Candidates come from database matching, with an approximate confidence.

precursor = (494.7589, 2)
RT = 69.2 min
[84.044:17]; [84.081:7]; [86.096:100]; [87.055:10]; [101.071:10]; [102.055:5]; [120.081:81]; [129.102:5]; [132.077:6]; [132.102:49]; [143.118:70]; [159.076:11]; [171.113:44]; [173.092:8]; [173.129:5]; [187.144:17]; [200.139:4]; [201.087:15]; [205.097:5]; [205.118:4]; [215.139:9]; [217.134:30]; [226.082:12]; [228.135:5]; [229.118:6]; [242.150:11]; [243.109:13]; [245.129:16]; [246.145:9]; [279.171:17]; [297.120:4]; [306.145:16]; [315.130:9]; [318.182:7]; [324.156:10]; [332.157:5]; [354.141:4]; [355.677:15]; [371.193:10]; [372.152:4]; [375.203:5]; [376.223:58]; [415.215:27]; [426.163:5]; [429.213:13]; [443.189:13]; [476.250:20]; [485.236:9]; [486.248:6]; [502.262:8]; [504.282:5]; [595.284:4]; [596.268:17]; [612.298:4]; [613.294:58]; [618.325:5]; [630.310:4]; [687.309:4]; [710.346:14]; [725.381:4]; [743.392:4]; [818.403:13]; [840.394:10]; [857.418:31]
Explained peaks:
132.102 y1
279.171 y2
376.223 y3
504.282 y4
618.325 y5
818.403 y7
171.113 b2
242.150 b3
371.193 b4
485.236 b5
613.294 b6
710.346 b7
857.418 b8
595.284 b6-H2O
596.268 b6-NH3
840.394 b8-NH3
143.118 a2
486.248 p-NH3++
173.092 int AE-CO
201.087 int AE
217.134 int PF-CO
243.109 int NQ
245.129 int PF
297.120 int AEN-H2O
315.130 int AEN
354.141 int ENQ-H2O
372.152 int ENQ
443.189 int AENQ
84.044 immonium E-H2O
86.096 immonium L/I
87.055 immonium N
101.071 immonium Q
102.055 immonium E
120.081 immonium F
Putative IDs: {"AVAENQPFL": 0.99}
Mods: none | Calculated monoisotopic mass: 987.5025 Da | Mass error: +0.7 ppm | Bond coverage: 7 of 8 | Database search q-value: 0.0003 | Source protein: 2-oxoisovalerate dehydrogenase subunit alpha, mitochondrial (BCKDHA, P12694)

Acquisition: Sample source (organism): Homo sapiens. The sample: run type: fraction series; strain: SK-N-MC expressing HLA-A*02:01; material: cells; health: Ewing sarcoma; treatment: interferon gamma; dose: 100 IU/mL; time: 24 h; extract: HLA class I peptides (bb7.2 immunoprecipitation); fraction: 9. Digestion protocol: none (no protease). Instrument used: Orbitrap Fusion. Fragmentation used: HCD.